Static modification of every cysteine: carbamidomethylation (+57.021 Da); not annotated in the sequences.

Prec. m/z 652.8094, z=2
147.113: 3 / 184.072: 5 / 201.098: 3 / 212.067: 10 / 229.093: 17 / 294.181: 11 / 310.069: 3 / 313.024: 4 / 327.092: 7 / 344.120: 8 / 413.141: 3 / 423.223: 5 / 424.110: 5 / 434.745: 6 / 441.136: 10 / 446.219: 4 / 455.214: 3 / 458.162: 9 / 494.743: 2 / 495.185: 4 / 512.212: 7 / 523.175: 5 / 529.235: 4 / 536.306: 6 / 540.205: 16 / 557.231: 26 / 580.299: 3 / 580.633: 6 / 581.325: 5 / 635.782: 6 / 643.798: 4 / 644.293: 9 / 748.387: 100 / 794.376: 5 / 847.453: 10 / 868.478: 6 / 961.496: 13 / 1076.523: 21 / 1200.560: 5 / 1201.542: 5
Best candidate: NNDNVPDLEFK
Confidence: 0.99
Modified residues: none
Precursor error: -0.2 ppm
Explained intensity: 77%
Protein match: Protocadherin alpha-4 (PCDHA4, Q9UN74)
Location: 343-353
Protein's organism: Homo sapiens
Neutral mass: 1303.604 Da
Residues the ladder does not order: P6-D7
Ion assignments:
| m/z | ion |
|---|---|
| 147.11 | y1 |
| 201.10 | a2 |
| 212.07 | b2-NH3 |
| 229.09 | b2 |
| 294.18 | y2 |
| 327.09 | b3-NH3 |
| 344.12 | b3 |
| 423.22 | y3 |
| 441.14 | b4-NH3 |
| 455.21 | internal PDLE |
| 458.16 | b4 |
| 529.24 | a5 |
| 536.31 | y4 |
| 540.21 | b5-NH3 |
| 557.23 | b5 |
| 643.80 | parent-H2O(2+) |
| 644.29 | parent-NH3(2+) |
| 748.39 | y6 |
| 847.45 | y7 |
| 961.50 | y8 |
| 1076.52 | y9 |

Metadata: Sampled organism(s): Homo sapiens. How were the ions fragmented? By HCD.